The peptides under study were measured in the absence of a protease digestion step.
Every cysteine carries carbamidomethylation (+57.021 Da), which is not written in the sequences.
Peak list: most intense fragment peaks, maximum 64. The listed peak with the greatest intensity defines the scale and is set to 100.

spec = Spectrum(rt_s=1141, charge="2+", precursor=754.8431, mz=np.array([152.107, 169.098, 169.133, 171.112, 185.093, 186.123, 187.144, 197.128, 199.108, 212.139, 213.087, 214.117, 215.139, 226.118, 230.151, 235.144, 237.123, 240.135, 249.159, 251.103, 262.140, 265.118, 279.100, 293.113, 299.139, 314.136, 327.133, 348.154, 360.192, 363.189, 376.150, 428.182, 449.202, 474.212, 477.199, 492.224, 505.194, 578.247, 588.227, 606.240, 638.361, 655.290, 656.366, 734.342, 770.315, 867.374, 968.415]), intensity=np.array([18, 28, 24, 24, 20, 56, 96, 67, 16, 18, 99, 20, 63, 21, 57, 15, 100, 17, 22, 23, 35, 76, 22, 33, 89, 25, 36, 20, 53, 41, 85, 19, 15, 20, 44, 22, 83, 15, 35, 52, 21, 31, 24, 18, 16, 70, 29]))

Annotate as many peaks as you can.
m/z 262.14: y2
m/z 363.19: y3
m/z 492.22: y4
m/z 655.29: y5
m/z 770.32: y6
m/z 867.37: y7
m/z 968.42: y8
m/z 215.14: b2
m/z 474.21: y4-H2O
m/z 197.13: b2-H2O
m/z 360.19: b3-H2O
m/z 187.14: a2
m/z 314.14: int(TPD)
m/z 376.15: int(PDY)
m/z 428.18: int(TYY)
m/z 477.20: int(YTPD)
m/z 505.19: int(PDYE)
m/z 606.24: int(PDYET)

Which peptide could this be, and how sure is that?
LTYYTPDYETKD
Reliability: high, 99%
Close rivals: none close